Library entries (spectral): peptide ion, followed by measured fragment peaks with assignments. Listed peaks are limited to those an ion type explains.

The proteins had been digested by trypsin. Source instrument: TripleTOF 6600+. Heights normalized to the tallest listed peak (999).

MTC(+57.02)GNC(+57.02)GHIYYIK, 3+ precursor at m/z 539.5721
104.052 (int. 354) [Imm-M] 129.102 (int. 66) [y1-H2O] 130.087 (int. 66) [y1-NH3] 133.043 (int. 89) [Imm-C(cam)]
147.113 (int. 177) [y1] 205.102 (int. 399) [a2] 233.094 (int. 310) [b2] 332.102 (int. 89) [internal C(+57.02)GN]
423.258 (int. 89) [y3] 462.210 (int. 66) [y11^3+] 586.328 (int. 120) [y4] 612.790 (int. 199) [y10^2+]
699.413 (int. 89) [y5] 893.490 (int. 89) [y7] 1224.590 (int. 89) [y10] 1384.617 (int. 999) [y11]
1485.662 (int. 332) [y12] 1616.703 (int. 242) [precursor]
Confidence in the match: 0.99